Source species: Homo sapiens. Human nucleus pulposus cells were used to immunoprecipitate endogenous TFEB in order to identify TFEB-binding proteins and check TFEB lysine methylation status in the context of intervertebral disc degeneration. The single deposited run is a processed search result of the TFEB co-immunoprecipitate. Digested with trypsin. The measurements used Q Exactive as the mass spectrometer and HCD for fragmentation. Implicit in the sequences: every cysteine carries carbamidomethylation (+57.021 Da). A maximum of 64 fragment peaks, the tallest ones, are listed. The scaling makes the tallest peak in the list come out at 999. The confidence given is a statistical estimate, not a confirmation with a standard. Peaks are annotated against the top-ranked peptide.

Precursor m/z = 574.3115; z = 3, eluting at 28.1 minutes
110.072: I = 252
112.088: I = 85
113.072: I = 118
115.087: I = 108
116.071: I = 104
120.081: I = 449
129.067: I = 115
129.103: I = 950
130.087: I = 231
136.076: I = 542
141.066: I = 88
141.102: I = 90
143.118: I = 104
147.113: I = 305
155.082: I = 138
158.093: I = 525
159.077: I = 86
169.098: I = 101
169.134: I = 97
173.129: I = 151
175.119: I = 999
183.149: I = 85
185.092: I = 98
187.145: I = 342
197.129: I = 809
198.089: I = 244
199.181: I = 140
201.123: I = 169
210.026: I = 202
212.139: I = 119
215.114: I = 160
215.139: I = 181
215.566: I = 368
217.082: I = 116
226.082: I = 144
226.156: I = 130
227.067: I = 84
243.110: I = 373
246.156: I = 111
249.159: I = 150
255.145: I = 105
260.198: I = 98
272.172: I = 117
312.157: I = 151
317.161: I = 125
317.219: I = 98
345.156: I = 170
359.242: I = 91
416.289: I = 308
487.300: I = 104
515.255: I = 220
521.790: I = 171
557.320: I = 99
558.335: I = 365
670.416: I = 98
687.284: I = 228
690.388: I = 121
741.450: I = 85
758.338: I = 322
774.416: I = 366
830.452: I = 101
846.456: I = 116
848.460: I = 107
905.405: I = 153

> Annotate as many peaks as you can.
175.12 is y1 +R | 246.16 is y2 +A | 359.24 is y3 +L | 487.30 is y4 +Q | 558.34 is y5 +A | 774.42 is y7 +SE | 155.08 is b2 +GP | 690.39 is b8 | 848.46 is b10 +GT | 158.09 is y1-NH3 | 830.45 is b10-H2O | 112.09 is R-NH3 immonium

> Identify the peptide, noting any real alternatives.
GPGPKGPVGTVSEAQLAR (confidence 90%)

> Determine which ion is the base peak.
Peak at m/z 175.119, assigned y1: the last residue (R), charge 1+.

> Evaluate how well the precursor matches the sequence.
The calculated m/z comes out at 574.3162, for an error of -8.2 ppm.

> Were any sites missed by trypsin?
Missed cleavage count: 1; located after K5.